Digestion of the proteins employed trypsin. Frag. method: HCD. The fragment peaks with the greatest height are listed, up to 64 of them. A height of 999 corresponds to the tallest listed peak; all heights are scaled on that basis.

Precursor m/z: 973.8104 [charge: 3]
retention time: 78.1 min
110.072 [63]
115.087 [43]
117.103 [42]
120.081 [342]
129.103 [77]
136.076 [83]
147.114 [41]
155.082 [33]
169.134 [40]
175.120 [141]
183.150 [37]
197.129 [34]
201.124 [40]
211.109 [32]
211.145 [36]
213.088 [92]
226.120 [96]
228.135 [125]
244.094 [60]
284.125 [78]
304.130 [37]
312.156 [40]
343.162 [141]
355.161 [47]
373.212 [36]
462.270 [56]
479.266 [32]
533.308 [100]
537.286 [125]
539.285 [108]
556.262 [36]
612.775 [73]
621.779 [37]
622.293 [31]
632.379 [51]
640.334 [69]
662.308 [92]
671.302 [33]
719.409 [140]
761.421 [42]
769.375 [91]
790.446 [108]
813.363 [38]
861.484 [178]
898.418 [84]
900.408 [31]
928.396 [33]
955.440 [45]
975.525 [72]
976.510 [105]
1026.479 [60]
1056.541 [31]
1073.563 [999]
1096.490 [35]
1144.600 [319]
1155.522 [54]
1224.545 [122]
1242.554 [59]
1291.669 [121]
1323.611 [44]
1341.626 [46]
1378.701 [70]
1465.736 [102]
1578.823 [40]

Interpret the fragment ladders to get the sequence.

Precursor m/z 973.8104 at 3+ works out to 2918.409 Da neutral mass.

y ladder as read from the C-terminus, with water plus a proton (19.018) as the base:
y1 175.120: +156.102 = R
y ion 462.270: +287.150 = a gap that fits M + R (order open)
y ion 533.308: +71.038 = A
y ion 632.379: +99.071 = V
y ion 719.409: +87.030 = S
y ion 790.446: +71.037 = A
y ion 861.484: +71.038 = A
y ion 976.510: +115.026 = D
y ion 1073.563: +97.053 = P
y ion 1144.600: +71.037 = A
y ion 1291.669: +147.069 = F
y ion 1378.701: +87.032 = S
y ion 1465.736: +87.035 = S
y ion 1578.823: +113.087 = L/I
Gap between the last y ion and the whole peptide (MH+): 1340.59 = a gap (residues unknown)

The b-ion series, read from the N-terminus, with a start of 1.007 (one proton):
b2 228.135: +227.128 = a gap that fits A + R, or L/I + N, or Q + V (order open)
b3 343.162: +115.027 = D
b5 539.285: +196.123 = a gap that fits P + V (order open)
b6 640.334: +101.049 = T
b7 769.375: +129.041 = E
b8 898.418: +129.043 = E
b9 955.440: +57.022 = G
b10 1026.479: +71.039 = A
b11 1155.522: +129.043 = E
b12 1242.554: +87.032 = S
b13 1341.626: +99.072 = V

Reading, N- to C-terminus: <227.128>D<196.123>TEEGAESVLSSFAPDAASVA<287.150>R (unresolved stretches are given as masses). L stands for leucine or isoleucine, which have the same mass.

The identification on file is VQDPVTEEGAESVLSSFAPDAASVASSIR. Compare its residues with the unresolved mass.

227.128 Da is VQ, whose residues add up to 227.127.
196.123 Da is PV, whose residues add up to 196.121.
287.150 Da is SSI, whose residues add up to 287.148.
The peptide's calculated mass is 2918.415 Da.

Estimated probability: 99%
Fragment ions:
1073.563 → y11
120.081 → immonium F
1144.600 → y12
861.484 → y9
175.120 → y1
343.162 → b3
719.409 → y7
537.286 → y11++
228.135 → b2
1224.545 → b12-H2O
1291.669 → y13
539.285 → b5
790.446 → y8
976.510 → y10
1465.736 → y15
533.308 → y5
213.088 → internal DP
769.375 → b7
898.418 → b8
284.125 → internal APD
1378.701 → y14
640.334 → b6
1026.479 → b10
244.094 → internal QD
1242.554 → b12
462.270 → y4
1155.522 → b11
632.379 → y6
355.161 → internal APDA
1341.626 → b13
955.440 → b9
1323.611 → b13-H2O
312.156 → internal DPV
1578.823 → y16
169.134 → internal PV-CO
201.124 → internal VT
556.262 → internal PVTEE
197.129 → internal PV
211.109 → b2-NH3
1056.541 → y11-NH3